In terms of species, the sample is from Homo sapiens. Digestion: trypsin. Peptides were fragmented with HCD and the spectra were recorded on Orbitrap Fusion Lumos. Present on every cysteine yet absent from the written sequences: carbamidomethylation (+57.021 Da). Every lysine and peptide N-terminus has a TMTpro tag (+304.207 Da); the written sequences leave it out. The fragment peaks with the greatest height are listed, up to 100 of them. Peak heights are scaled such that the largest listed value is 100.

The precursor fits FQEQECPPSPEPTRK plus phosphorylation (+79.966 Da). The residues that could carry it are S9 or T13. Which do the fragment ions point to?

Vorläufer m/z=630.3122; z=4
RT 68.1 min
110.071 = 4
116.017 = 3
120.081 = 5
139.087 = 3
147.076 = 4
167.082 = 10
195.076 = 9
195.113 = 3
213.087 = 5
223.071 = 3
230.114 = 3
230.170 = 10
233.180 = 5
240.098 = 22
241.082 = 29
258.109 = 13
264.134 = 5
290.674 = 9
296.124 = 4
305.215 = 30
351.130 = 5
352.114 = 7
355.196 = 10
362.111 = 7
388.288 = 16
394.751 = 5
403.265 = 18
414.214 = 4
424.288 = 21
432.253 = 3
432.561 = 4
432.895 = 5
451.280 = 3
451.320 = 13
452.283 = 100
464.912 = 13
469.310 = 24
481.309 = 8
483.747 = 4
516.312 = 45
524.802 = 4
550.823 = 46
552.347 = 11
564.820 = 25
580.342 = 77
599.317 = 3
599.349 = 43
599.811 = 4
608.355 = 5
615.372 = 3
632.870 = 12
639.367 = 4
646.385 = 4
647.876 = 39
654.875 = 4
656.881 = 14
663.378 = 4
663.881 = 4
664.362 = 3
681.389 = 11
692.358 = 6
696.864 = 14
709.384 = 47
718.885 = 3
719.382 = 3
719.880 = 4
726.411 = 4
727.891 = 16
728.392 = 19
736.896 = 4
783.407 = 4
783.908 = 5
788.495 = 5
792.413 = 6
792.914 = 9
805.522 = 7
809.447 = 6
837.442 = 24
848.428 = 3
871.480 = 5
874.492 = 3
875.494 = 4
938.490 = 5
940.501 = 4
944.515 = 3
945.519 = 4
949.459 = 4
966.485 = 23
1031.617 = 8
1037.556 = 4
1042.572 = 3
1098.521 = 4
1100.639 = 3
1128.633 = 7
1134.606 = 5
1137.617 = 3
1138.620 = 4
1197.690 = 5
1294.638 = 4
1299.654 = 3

Fits S9, not T13: y4²⁺ at 403.265, y6²⁺ at 516.312 and y6 at 1031.617. The site is S9: FQEQECPPS[+79.9663]PEPTRK.

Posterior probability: 99%
Fragment assignments: {"120.08": "imm. F", "195.11": "PP internal", "230.11": "QE-CO internal", "240.10": "QE-H2O internal", "258.11": "QE internal", "305.22": "cleaved tag", "362.11": "PPS[+79.9663] internal", "394.75": "y4-NH3²⁺", "403.27": "y4²⁺", "424.29": "a1", "432.56": "y8³⁺", "432.90": "y8³⁺ M+1", "451.32": "y1", "452.28": "b1", "464.91": "y9³⁺", "516.31": "y6²⁺", "550.82": "y7-H3PO4²⁺", "552.35": "a2", "580.34": "b2", "599.35": "y8-H3PO4²⁺", "599.81": "y7²⁺", "647.88": "y9-H3PO4²⁺", "681.39": "a3", "692.36": "b3-NH3", "696.86": "y9²⁺", "709.38": "b3", "727.89": "y10-H3PO4²⁺", "728.39": "y10-H3PO4²⁺ M+1", "788.50": "y4-NH3", "792.41": "y11-H3PO4²⁺", "792.91": "y11-H3PO4²⁺ M+1", "805.52": "y4", "809.45": "a4", "837.44": "b4", "938.49": "a5", "949.46": "b5-NH3", "966.49": "b5", "1031.62": "y6", "1100.64": "y7-H3PO4", "1197.69": "y8-H3PO4"}